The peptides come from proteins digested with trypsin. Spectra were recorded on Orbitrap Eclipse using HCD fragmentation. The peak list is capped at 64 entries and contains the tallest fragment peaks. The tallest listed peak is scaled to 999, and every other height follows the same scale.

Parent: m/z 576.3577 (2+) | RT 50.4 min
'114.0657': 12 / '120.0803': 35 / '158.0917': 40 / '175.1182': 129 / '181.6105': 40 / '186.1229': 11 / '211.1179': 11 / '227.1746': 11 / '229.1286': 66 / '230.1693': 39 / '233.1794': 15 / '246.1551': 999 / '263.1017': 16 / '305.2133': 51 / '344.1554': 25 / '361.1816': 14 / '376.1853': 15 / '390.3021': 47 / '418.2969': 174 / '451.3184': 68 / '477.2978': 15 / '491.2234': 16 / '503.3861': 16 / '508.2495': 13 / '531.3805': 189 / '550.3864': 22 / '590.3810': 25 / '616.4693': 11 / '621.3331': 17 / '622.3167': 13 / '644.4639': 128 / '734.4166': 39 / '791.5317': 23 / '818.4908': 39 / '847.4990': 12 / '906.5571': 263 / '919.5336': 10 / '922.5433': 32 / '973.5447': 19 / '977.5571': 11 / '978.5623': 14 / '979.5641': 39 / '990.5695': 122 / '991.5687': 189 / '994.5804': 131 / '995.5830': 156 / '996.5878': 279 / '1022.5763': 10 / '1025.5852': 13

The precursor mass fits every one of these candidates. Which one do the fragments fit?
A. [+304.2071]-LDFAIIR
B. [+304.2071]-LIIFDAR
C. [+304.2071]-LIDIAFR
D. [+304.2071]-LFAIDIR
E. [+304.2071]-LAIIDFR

Option: B; peptide: [+304.2071]-LIIFDAR.

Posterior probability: 99%
Fragment matches:
175.1182 y1 +R
246.1551 y2 +A
361.1816 y3 +D
508.2495 y4 +F
621.3331 y5 +I
734.4166 y6 +I
418.2969 b1 +[+304.2071]-L
531.3805 b2 +I
644.4639 b3 +I
791.5317 b4 +F
906.5571 b5 +D
158.0917 y1-NH3
229.1286 y2-NH3
344.1554 y3-NH3
491.2234 y4-NH3
390.3021 a1
503.3861 a2
616.4693 a3
227.1746 internal II
263.1017 internal FD
376.1853 internal IFD
120.0803 immonium F
305.2133 whole tag